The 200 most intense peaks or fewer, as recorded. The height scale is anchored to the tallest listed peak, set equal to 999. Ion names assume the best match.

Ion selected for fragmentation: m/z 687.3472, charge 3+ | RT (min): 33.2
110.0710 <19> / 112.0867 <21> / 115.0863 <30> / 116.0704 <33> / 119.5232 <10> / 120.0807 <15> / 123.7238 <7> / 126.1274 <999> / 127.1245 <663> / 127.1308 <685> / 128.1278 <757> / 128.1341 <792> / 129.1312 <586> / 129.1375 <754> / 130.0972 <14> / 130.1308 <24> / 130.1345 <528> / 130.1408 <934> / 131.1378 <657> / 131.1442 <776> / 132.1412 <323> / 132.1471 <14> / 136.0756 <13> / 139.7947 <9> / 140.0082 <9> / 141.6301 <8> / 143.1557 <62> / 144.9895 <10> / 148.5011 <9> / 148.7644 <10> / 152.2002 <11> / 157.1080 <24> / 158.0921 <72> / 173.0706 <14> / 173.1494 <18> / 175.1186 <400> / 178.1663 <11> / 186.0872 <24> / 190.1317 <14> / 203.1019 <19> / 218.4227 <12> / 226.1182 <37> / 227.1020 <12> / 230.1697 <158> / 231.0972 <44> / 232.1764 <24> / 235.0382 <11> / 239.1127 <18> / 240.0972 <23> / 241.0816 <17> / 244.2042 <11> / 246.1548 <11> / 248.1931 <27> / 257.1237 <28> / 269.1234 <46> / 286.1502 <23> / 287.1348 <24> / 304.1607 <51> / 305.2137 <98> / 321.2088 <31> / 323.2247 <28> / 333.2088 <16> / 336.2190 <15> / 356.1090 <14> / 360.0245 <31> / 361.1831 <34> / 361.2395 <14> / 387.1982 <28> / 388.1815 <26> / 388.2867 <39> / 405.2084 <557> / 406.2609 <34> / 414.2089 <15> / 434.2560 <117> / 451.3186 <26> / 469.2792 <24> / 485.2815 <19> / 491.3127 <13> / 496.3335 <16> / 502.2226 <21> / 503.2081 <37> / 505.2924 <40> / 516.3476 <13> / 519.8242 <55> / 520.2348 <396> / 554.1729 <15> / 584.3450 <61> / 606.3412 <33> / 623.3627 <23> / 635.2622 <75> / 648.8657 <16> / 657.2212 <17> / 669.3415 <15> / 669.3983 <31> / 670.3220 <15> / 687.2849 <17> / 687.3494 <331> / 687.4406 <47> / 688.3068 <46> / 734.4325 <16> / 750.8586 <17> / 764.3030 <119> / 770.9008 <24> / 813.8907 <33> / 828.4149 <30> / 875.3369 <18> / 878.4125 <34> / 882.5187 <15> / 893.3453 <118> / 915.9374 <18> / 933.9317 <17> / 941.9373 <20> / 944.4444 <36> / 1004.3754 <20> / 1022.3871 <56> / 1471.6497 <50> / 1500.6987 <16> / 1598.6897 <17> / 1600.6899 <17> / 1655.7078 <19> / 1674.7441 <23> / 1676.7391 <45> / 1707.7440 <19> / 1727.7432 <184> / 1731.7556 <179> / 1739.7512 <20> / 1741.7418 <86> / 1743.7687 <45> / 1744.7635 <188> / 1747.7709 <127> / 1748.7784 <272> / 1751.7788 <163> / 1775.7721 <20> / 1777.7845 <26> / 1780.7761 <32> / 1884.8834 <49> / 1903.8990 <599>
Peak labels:
175.1186: y1
304.1607: y2
405.2084: y3
520.2348: y4
635.2622: y5
764.3030: y6
893.3453: y7
1022.3871: y8
813.8907: y11++
434.2560: b1
505.2924: b2
606.3412: b3
519.8242: b4++
584.3450: b5++
648.8657: b6++
770.9008: b8++
828.4149: b9++
157.1080: y1-H2O
158.0921: y1-NH3
286.1502: y2-H2O
287.1348: y2-NH3
387.1982: y3-H2O
388.1815: y3-NH3
502.2226: y4-H2O
503.2081: y4-NH3
875.3369: y7-H2O
1004.3754: y8-H2O
406.2609: a1
687.3494: parent+++
203.1019: int TE-CO
231.0972: int TE
734.4325: int ATK[TMTpro]E
112.0867: imm. R-NH3
305.2137: intact tag
126.1274: reporter
127.1245: reporter
127.1308: reporter
128.1278: reporter
128.1341: reporter
129.1312: reporter
129.1375: reporter
130.1308: reporter
130.1345: reporter
130.1408: reporter
131.1378: reporter
131.1442: reporter
132.1412: reporter
132.1471: reporter
Best match: [TMTpro]-EATK[TMTpro]EEEDDTER
Chance of being right: 0.99
Other possibilities: none close
Elemental formula: C72[13C]14H140N18[15N]4O35 | Error: -0.2 ppm | Share of listed intensity explained: 76% | Source protein: Protein canopy homolog 4 (Cnpy4, Q8BQ47) | Protein positions: 28-39 | Species: Mus musculus

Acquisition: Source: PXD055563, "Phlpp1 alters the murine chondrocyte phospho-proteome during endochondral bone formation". The sample was sourced from Mus musculus. Conditions of this sample: material: chondrocytes; extract: total protein (unenriched); fraction: 09. Protein cleavage by trypsin. Mass spectrometer: Orbitrap Fusion Lumos.